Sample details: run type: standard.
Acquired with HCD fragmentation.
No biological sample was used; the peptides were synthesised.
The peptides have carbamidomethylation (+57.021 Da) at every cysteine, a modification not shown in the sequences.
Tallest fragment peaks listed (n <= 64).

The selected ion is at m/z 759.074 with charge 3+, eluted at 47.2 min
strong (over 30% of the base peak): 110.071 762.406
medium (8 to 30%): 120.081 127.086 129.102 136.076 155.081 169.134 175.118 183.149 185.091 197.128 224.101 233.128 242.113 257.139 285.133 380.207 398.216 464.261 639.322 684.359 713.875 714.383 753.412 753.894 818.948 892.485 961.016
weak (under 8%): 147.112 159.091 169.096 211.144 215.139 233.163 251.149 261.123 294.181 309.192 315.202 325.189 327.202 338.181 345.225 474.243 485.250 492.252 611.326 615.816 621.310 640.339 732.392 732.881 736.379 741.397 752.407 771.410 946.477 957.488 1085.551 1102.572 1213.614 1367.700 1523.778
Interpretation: GPSIHFLPPVQGAWGTERIGR [99%]
Theoretical neutral mass: 2274.2022 Da
Share of listed intensity explained: 75%
Bond coverage: 11 of 20
Measured neutral mass: 2274.200 Da
Residues whose order the peaks leave open: G1-P2, P9-V10, G12-R18, I19-G20
Ion assignments:
110.07  Imm-H
120.08  Imm-F
127.09  a2
155.08  b2
159.09  Imm-W
169.13  int PV-CO
175.12  y1
183.15  int LP-CO
185.09  int PS
197.13  int PV
211.14  int LP
224.10  b3-H2O
242.11  b3
251.15  int IH
257.14  int HF-CO
285.13  int HF
294.18  int PPV
325.19  int PVQ
338.18  int SIH
345.23  y3
398.22  int IHF
464.26  a5
474.24  b5-H2O
485.25  int SIHF
492.25  b5
611.33  a6
615.82  y11²⁺
621.31  b6-H2O
639.32  b6
713.88  y13²⁺
714.38  y6-NH3
752.41  b7
753.89  y14-NH3²⁺
762.41  y14²⁺
771.41  y7-NH3
818.95  y15²⁺
892.49  y16²⁺
957.49  y8-NH3
961.02  y17²⁺
1085.55  y10-NH3
1102.57  y10